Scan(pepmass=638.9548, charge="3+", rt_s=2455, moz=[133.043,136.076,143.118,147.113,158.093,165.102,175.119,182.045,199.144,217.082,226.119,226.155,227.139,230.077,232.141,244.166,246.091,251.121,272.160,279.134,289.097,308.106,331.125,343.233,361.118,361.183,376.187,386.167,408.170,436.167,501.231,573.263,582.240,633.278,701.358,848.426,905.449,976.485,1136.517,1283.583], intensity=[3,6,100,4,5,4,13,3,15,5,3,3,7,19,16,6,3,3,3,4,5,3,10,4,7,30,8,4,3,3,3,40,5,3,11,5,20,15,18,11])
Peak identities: 175.12 [y1+ +R]; 232.14 [y2+ +G]; 361.18 [y3+ +E]; 573.26 [y5+ +PD]; 701.36 [y6+ +K]; 848.43 [y7+ +F]; 905.45 [y8+ +G]; 976.49 [y9+ +A]; 1136.52 [y10+ +C(cam)]; 1283.58 [y11+ +F]; 272.16 [b2+ +(cam)-IT]; 501.23 [b4+ +DN]; 158.09 [y1-NH3+]; 143.12 [a1+]; 244.17 [a2+]; 633.28 [p-NH3+++]; 217.08 [int(TD)]; 226.16 [int(KP)]; 230.08 [int(DN)]; 246.09 [int(NM)]; 289.10 [int(C(cam)AG)]; 308.11 [int(FC(cam))]; 331.13 [int(TDN)]; 361.12 [int(DNM)]; 436.17 [int(FC(cam)AG)]; 133.04 [imm C(cam)]
Best hit: (cam)-ITDNMFC(cam)AGFKPDEGR
ID confidence: fair

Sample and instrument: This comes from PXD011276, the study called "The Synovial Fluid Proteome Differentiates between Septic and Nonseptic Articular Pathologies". In terms of species, the sample is from Equus caballus. Recorded for this sample: material: synovial fluid; health: osteoarthritis; extract: ProteoMiner low-abundance protein enrichment, on-bead tryptic digest. Enzymatic digestion was performed using trypsin. Instrument | Q Exactive.